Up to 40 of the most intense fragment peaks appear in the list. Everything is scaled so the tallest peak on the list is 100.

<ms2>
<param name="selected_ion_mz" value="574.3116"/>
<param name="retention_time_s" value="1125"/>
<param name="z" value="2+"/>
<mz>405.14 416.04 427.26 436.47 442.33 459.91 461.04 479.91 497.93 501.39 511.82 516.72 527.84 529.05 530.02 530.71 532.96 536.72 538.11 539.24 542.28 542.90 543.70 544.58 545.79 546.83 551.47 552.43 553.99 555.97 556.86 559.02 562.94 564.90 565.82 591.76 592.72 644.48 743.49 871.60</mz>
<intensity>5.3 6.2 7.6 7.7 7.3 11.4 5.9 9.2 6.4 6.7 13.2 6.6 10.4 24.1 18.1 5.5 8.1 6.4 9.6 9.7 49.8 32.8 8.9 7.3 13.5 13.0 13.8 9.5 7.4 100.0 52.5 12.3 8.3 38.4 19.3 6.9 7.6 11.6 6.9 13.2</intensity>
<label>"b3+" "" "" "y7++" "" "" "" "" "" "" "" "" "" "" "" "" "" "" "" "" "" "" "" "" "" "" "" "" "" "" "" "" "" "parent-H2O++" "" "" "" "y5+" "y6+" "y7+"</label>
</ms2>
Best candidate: M[Oxidation]EQVDLIKR (99%)
Mass error: +1.7 ppm
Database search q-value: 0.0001
Organism: Staphylococcus aureus

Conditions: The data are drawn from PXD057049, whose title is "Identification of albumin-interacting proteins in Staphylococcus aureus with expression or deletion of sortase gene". Sampled organism(s): Staphylococcus aureus. Conditions of this sample: genotype: wild type; treatment: albumin bait; extract: albumin pull-down. The proteins had been digested by trypsin. Mass spectrometer: LTQ Orbitrap Elite. Fragmentation method: CID. Fragment masses are of low resolution, good to about 0.5 m/z.